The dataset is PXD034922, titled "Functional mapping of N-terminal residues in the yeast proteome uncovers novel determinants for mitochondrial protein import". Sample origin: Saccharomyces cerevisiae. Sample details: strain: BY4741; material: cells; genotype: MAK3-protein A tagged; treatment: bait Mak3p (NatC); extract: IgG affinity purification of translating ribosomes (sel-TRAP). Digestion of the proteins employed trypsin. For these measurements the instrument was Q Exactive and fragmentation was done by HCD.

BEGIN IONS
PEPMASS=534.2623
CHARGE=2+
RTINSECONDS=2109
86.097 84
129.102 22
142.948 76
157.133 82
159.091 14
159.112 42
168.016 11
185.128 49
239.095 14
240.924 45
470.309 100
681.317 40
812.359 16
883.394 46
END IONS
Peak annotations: y5 (681.317); y6 +M (812.359); y7 +A (883.394); b2 +AL (185.128); a2 (157.133); immonium L/I (86.097)
Ranked matches:
* ALAMDVEYR (fairly confident, 90%)
Mods: none; Molecular formula: C46H74N12O15S; Error: -1.6 ppm; Bonds covered: 3 of 8; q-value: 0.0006; Organism: Saccharomyces cerevisiae; Measured neutral mass: 1066.510 Da; Residues whose order the peaks leave open: A1-L2, D5-R9